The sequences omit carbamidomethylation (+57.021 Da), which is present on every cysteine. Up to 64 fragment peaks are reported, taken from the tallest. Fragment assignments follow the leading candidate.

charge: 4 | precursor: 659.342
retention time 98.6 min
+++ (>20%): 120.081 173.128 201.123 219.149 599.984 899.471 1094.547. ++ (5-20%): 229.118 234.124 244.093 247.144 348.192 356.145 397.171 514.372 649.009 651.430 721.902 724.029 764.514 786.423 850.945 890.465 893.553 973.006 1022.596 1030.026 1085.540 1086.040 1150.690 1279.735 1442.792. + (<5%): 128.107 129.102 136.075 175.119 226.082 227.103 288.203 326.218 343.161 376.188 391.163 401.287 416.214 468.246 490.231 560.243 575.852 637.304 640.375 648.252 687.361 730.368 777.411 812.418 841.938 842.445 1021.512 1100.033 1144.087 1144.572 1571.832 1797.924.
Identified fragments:
* 175.119 = y1 +R
* 288.203 = y2 +L
* 401.287 = y3 +L
* 514.372 = y4 +L
* 651.430 = y5 +H
* 326.218 = y5^2+
* 764.514 = y6 +L
* 893.553 = y7 +E
* 1022.596 = y8 +E
* 1150.690 = y9 +K
* 575.852 = y9^2+
* 1279.735 = y10 +E
* 640.375 = y10^2+
* 1442.792 = y11 +Y
* 721.902 = y11^2+
* 1571.832 = y12 +E
* 786.423 = y12^2+
* 850.945 = y13^2+ +E
* 1797.924 = y14 +P
* 899.471 = y14^2+
* 599.984 = y14^3+
* 973.006 = y15^2+ +F
* 649.009 = y15^3+
* 1030.026 = y16^2+ +N
* 1094.547 = y17^2+ +E
* 1144.087 = y18^2+ +V
* 201.123 = b2 +TV
* 348.192 = b3 +F
* 777.411 = y12-18^2+
* 841.938 = y13-18^2+
* 890.465 = y14-18^2+
* 1021.512 = y16-17^2+
* 1085.540 = y17-18^2+
* 1086.040 = y17-17^2+
* 173.128 = a2
* 219.149 = internal-VF-28
* 226.082 = internal-EN-18
* 227.103 = internal-PE
* 229.118 = internal-VE
* 244.093 = internal-EN
* 247.144 = internal-VF
* 343.161 = internal-VEN
* 356.145 = internal-PEE
* 376.188 = internal-FVE
* 391.163 = internal-ENF
* 490.231 = internal-FVEN
* 648.252 = internal-PEEYE
* 120.081 = immonium F
* 136.075 = immonium Y
* 842.445 = y13-18^2+ M+1
Assignment: TVFVENFPEEYEKEELHLLLR
ID confidence: 99%
Modified residues: none
Chemical formula: C122H184N28O37
Matched intensity: 92%
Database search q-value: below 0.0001
Species: Toxoplasma gondii
Precursor neutral mass: 2633.339 Da

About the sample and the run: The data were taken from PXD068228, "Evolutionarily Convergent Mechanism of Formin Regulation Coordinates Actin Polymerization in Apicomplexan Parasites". The origin of the sample is Toxoplasma gondii ME49. Sample conditions: strain: ME49; extract: in-gel tryptic digest. Proteins were proteolysed with trypsin. These spectra were measured on Orbitrap Eclipse.